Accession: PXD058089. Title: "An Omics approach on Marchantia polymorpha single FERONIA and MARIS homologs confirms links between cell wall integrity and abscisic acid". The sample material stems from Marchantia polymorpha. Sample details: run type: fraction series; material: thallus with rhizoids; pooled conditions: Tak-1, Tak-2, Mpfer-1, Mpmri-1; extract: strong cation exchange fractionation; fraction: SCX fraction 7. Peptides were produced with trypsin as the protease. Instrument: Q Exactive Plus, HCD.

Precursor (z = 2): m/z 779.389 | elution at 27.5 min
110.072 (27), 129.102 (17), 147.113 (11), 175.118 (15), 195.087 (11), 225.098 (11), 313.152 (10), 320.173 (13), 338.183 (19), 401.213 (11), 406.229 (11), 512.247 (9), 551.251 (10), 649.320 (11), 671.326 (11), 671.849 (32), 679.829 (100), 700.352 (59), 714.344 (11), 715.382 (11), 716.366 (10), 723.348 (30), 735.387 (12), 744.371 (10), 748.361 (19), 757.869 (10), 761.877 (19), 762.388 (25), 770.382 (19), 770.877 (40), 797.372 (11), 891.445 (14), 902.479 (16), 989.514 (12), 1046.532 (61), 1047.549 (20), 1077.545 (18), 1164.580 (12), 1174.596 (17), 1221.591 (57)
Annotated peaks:
y1 147.11
y9 902.48
y10 989.51
y11 1046.53
y12 1174.60
y14^2 671.85
y15^2 700.35
b4 313.15
b6 512.25
y1-18 129.10
b7-18 551.25
precursor-18^2 770.38
precursor-17^2 770.88
Assignment: ASGPAQGSGSFGGPRPK
Est. probability: 99%
Not ruled out: n/a
Explained intensity: 37%; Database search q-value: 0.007; Order not shown by the fragments: A1-S2, G9-P16